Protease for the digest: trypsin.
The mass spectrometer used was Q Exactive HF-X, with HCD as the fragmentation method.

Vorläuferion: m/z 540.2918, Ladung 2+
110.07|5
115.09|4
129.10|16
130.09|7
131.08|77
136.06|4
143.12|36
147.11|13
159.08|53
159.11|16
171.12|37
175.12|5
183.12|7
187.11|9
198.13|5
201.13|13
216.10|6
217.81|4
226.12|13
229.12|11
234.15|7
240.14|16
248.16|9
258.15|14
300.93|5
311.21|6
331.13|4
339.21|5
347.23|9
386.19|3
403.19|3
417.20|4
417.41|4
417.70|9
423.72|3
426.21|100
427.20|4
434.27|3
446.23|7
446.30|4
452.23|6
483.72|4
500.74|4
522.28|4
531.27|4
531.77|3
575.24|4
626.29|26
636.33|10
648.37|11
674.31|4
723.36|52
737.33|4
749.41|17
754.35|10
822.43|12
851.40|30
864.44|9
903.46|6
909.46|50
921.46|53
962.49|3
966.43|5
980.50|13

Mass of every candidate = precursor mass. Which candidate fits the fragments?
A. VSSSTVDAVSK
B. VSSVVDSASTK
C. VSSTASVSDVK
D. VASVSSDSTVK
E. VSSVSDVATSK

D
In terms of matched b and y ions, the counts are 4 for A, 4 for B, 4 for C, 10 for D and 4 for E.

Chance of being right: 99%
Peak annotations:
723.36,y7
909.46,y9
171.12,b2
143.12,a2
129.10,y1-H2O
240.14,b3-H2O
258.15,b3
980.50,y10
147.11,y1
822.43,y8
636.33,y6
347.23,y3
446.23,y9-H2O++
130.09,y1-NH3
339.21,b4-H2O
434.27,y4
531.77,parent-NH3++
962.49,y10-H2O
403.19,internal DSTV
Likely also present: SAGDTSDVVTK, 2+, precursor 540.27. Ions: b2 159.08, b3 216.10, y2 248.16, b4 331.13, y4 446.30, y6 648.37, y7 749.41, y8 864.44, y9 921.46